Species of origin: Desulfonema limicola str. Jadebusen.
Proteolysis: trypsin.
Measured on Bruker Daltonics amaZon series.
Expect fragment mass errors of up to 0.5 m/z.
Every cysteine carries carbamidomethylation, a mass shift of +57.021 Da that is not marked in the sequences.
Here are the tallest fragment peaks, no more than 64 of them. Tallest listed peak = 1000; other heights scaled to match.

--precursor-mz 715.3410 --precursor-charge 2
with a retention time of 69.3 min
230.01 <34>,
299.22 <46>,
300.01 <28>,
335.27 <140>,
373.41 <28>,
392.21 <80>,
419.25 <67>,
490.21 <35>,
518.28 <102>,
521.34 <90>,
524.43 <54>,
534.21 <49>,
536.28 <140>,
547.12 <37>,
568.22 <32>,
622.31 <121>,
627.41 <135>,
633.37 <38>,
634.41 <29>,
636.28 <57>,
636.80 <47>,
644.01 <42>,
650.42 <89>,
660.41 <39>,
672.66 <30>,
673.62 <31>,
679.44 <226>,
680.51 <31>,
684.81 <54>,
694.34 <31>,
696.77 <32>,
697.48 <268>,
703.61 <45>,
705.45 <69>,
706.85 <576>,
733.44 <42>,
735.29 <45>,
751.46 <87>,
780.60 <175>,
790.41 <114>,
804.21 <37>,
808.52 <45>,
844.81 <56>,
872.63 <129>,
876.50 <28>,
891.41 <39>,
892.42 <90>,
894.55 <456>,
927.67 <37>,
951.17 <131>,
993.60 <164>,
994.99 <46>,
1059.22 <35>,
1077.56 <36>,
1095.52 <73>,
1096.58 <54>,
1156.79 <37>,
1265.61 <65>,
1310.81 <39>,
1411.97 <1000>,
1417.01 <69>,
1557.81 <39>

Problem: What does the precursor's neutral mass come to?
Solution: 1428.667 Da, which is the difference m/z − 1.00728 multiplied by 2.

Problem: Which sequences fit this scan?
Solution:
  SADYVNTGTWSTK | 0.99

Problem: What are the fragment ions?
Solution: 335.27 is y3, 419.25 is b4-H2O, 518.28 is b5-H2O, 521.34 is y4, 536.28 is b5, 622.31 is y5, 627.41 is y11-H2O++, 633.37 is b6-NH3, 650.42 is b6, 679.44 is y6, 680.51 is y6 isotope, 733.44 is b7-H2O, 751.46 is b7, 780.60 is y7, 790.41 is b8-H2O, 808.52 is b8, 876.50 is y8-H2O, 891.41 is b9-H2O, 892.42 is b9-NH3, 894.55 is y8, 993.60 is y9, 1077.56 is b10-H2O, 1095.52 is b10, 1096.58 is b10 isotope, 1156.79 is y10, 1265.61 is b12-H2O

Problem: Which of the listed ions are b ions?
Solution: b5, b6, b7, b8 and b10.